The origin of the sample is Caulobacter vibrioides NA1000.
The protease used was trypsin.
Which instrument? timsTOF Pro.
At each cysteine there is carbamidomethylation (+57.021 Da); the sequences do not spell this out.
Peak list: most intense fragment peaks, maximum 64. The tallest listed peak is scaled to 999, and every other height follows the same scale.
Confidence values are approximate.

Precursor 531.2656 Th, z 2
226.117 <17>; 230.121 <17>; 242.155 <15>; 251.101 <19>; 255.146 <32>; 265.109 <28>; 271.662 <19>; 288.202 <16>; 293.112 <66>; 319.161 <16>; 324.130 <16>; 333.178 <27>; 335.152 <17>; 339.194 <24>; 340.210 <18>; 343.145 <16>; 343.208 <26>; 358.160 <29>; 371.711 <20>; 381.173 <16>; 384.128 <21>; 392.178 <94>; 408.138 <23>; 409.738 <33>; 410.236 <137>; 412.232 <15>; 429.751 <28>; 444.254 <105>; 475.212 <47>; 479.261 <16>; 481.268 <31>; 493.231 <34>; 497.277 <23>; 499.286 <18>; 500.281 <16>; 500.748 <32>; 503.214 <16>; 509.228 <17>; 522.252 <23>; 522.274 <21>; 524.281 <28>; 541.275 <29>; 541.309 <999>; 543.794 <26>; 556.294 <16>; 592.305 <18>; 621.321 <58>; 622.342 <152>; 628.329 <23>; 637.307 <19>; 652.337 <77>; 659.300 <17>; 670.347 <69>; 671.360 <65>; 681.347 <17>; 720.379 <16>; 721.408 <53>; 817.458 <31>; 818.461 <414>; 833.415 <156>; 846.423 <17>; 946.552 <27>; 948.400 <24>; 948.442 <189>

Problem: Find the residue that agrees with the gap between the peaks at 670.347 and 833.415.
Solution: Spacing 163.068 -> tyrosine (Y), residue mass 163.063.

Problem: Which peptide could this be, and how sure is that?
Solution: LDYEPTAPR, probability 0.99

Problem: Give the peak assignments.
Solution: y3 +APR = 343.21 | y4 +T = 444.25 | y5 +P = 541.31 | y6 +E = 670.35 | y7 +Y = 833.42 | y8 +D = 948.44 | b3 +LDY = 392.18 | y2-NH3 = 255.15 | y5-NH3 = 524.28 | y6-H2O = 652.34 | b4-H2O = 503.21 | precursor-H2O++ = 522.25 | int YE = 293.11 | int DYE = 408.14

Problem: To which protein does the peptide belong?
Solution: Cation/multidrug efflux pump, AcrB family (acrB3, A0A0H3C7I8), residues 705 to 713.

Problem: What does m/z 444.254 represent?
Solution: You are looking at y4 at m/z 444.254, which corresponds to the last 4 residues (TAPR), charge 1+.